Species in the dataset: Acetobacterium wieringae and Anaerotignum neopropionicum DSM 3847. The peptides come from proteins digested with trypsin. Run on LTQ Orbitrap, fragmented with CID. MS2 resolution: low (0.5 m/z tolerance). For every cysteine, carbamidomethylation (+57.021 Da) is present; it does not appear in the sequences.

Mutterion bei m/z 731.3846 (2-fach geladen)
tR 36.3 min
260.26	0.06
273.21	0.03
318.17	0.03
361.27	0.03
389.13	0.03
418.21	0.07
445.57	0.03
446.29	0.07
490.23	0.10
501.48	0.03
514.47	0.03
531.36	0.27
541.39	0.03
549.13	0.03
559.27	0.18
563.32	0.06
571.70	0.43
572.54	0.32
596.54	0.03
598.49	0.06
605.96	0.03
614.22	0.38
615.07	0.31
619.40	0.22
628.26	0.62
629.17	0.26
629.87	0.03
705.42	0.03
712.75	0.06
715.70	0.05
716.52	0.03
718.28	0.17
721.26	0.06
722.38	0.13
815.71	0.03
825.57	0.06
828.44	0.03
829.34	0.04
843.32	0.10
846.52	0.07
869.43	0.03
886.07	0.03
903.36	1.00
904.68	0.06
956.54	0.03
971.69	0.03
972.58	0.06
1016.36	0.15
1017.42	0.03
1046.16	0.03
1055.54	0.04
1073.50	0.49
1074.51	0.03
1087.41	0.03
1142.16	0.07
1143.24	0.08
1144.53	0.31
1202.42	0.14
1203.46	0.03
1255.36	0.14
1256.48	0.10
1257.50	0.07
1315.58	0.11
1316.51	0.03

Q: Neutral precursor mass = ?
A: The calculation (m/z − 1.00728) × 2 returns 1460.755 Da.

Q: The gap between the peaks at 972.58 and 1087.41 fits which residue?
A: With a residue mass of 115.03, aspartate (D) matches the gap of 114.83.

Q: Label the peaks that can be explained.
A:
  260.26 y2
  490.23 y4
  619.40 y5
  718.28 y6
  903.36 y8
  1016.36 y9
  1073.50 y10
  1144.53 y11
  318.17 b3
  389.13 b4
  446.29 b5
  559.27 b6
  843.32 b9
  972.58 b10
  1087.41 b11
  1202.42 b12
  1315.58 b13
  828.44 y7-H2O
  829.34 y7-NH3
  1055.54 y10-H2O
  541.39 b6-H2O
  361.27 a4
  418.21 a5
  531.36 a6
  722.38 p-H2O^2
  1017.42 y9 isotope
  1074.51 y10 isotope
  1203.46 b12 isotope
  1316.51 b13 isotope

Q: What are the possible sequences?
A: FGIAGIGQVEDDIK (confidence 0.99)

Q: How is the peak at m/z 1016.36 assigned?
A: Peak m/z 1016.36 -> y9: the last 9 residues (IGQVEDDIK), charge 1+.

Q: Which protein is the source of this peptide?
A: Hydroxylamine reductase (hcp_2, A0A136WGP4, Anaerotignum neopropionicum), residues 525 to 538.

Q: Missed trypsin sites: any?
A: Zero.